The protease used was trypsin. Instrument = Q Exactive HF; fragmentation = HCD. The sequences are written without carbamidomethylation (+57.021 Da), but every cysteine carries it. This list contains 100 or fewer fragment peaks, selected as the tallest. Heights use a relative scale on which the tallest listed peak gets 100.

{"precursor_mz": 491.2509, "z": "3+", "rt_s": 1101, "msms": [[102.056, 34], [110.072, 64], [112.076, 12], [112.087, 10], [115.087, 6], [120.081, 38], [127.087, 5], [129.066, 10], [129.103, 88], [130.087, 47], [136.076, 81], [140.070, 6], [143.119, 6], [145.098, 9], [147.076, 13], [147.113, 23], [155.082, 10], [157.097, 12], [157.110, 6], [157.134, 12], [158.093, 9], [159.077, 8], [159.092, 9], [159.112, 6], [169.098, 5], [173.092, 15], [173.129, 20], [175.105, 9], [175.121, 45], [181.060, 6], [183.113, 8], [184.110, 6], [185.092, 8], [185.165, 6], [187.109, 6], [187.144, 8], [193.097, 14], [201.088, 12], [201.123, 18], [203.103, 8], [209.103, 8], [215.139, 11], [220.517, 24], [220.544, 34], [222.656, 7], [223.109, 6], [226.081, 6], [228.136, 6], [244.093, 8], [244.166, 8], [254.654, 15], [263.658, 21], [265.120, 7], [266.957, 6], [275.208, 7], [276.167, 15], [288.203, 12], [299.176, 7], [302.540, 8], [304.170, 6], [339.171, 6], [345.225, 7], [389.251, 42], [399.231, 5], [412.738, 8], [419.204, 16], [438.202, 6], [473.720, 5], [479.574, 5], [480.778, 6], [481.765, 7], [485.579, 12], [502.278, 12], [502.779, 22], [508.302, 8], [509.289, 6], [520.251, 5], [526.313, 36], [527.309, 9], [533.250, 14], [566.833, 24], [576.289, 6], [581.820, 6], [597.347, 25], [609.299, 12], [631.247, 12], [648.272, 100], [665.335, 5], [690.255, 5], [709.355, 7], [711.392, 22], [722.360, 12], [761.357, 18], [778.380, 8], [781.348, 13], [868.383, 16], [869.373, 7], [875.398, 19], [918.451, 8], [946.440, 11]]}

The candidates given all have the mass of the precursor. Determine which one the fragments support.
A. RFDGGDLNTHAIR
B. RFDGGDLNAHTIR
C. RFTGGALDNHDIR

B

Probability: 0.99
Fragment matches: b6 648.272, imm H 110.072, y1 175.121, y3 389.251, imm F 120.081, y4 526.313, y5 597.347, y6 711.392, y4²⁺ 263.658, b8 875.398, b7 761.357, b3 419.204, y4-H2O²⁺ 254.654, b5 533.250, y2 288.203, parent-NH3³⁺ 485.579, b6-NH3 631.247, b9 946.440, imm R-NH3 112.087, y1-NH3 158.093, y4-H2O 508.302, y7²⁺ 412.738, y5²⁺ 299.176, y4-NH3 509.289, y1-H2O 157.110, b8²⁺ 438.202, b9²⁺ 473.720